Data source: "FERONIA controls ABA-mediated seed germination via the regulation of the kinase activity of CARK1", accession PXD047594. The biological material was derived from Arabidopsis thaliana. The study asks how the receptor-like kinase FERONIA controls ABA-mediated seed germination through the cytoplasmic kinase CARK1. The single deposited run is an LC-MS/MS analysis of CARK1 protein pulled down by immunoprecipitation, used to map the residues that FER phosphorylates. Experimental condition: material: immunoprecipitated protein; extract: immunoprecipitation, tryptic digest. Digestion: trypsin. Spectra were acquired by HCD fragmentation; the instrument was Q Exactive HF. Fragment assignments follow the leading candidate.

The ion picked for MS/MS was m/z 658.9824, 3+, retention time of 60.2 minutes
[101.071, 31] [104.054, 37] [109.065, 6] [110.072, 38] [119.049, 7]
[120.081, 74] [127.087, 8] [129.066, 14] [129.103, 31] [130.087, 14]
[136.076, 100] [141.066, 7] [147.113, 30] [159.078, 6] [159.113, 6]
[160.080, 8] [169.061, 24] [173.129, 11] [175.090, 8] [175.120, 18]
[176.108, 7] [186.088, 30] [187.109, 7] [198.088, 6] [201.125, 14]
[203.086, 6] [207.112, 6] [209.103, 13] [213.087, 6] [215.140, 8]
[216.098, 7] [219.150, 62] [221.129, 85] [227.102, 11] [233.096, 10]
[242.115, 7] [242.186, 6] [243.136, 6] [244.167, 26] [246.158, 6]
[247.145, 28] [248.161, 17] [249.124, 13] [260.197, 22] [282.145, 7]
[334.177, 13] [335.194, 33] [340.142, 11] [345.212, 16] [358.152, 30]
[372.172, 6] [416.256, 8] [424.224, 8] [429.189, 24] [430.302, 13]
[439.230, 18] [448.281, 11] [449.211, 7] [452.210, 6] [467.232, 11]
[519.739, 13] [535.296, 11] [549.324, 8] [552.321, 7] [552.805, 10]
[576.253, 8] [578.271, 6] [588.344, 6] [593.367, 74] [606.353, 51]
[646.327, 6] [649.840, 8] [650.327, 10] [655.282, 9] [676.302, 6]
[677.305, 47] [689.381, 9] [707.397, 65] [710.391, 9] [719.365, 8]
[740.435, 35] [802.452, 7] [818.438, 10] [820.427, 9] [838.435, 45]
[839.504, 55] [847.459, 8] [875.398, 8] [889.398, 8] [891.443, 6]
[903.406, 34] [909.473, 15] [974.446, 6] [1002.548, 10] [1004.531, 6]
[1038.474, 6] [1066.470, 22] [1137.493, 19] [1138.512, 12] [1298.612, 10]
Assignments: 136.076 Imm-Y; 221.129 a2; 120.081 Imm-F; 707.397 y7; 606.353 y6; 677.305 b6; 838.435 y8; 110.072 Imm-H; 104.054 Imm-M; 903.406 b8; 335.194 y3; 129.103 y1-H2O; 358.152 int GYH; 147.113 y1; 429.189 int GYHA; 1066.470 b9; 1137.493 b10; 248.161 y2; 909.473 y9; 201.125 int LS; 130.087 y1-NH3; 209.103 int HA; 249.124 b2; 448.281 y4; 227.102 int PE; 173.129 int LS-CO; 1298.612 y12; 233.096 int MT; 820.427 y8-H2O; 689.381 y7-H2O; 549.324 y5; 175.090 int AM-CO; 215.140 int TL; 141.066 int TG-H2O; 452.210 b8(2+); 159.078 int TG; 676.302 b12-H2O(2+); 1038.474 a9; 588.344 y6-H2O; 203.086 int AM
Sequence: TFGYHAPEYAMTGTLSTK
Match probability: 99%
Modified residues: none; Matched intensity: 55%; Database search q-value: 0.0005; Protein: Receptor-like cytoplasmic kinase 1 (CARK1, Q9LUT0); Protein positions: 239-256; Observed mass: 1973.925 Da; Specificity: one end was not made by the enzyme; Order not fixed by the main ion series: T1-F2, G3-A6, P7-E8